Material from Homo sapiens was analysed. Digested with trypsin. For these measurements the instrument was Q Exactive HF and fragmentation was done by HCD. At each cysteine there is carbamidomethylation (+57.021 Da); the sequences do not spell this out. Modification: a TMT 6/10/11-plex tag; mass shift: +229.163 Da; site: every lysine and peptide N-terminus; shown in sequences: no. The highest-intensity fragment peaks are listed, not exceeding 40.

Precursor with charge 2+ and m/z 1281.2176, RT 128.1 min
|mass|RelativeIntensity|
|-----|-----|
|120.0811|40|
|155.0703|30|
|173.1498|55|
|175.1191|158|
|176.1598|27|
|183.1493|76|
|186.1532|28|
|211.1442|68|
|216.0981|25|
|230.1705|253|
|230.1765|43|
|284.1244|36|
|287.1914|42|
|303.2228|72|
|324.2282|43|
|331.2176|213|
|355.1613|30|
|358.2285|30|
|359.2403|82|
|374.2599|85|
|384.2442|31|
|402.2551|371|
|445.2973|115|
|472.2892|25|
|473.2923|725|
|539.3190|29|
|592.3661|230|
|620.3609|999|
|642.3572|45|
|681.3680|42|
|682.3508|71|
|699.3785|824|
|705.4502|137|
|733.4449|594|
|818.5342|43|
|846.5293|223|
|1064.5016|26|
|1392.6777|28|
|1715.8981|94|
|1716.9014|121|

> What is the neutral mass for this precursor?
2560.421 Da [(m/z − 1.00728) × 2].

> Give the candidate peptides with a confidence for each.
TAAFLLPILSQIYSDGPGEALR
Est. probability: 0.99

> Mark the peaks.
m/z 620.3609: b4
m/z 699.3785: y7
m/z 473.2923: b3
m/z 733.4449: b5
m/z 402.2551: b2
m/z 230.1705: tag ion
m/z 592.3661: a4
m/z 846.5293: b6
m/z 331.2176: b1
m/z 175.1191: y1
m/z 705.4502: a5
m/z 1716.9014: y16 13C
m/z 445.2973: a3
m/z 1715.8981: y16
m/z 374.2599: a2
m/z 359.2403: y3
m/z 183.1493: internal-LP-CO
m/z 303.2228: a1
m/z 682.3508: y7-NH3
m/z 211.1442: internal-LP
m/z 642.3572: y6
m/z 818.5342: a6
m/z 324.2282: internal-LLP
m/z 681.3680: y7-H2O
m/z 120.0811: immonium F
m/z 284.1244: internal-PGE
m/z 384.2442: b2-H2O
m/z 355.1613: internal-PGEA
m/z 539.3190: internal-PILSQ
m/z 1392.6777: y13
m/z 1064.5016: y10
m/z 216.0981: internal-SQ

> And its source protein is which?
ATP-dependent RNA helicase DDX3X (DDX3X, O00571), residues 231 to 252.

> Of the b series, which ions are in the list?
b1, b2, b3, b4, b5 and b6.

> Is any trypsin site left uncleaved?
No site was missed.

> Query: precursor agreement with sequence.
With a calculated m/z of 1281.2125, the error comes to +4.0 ppm.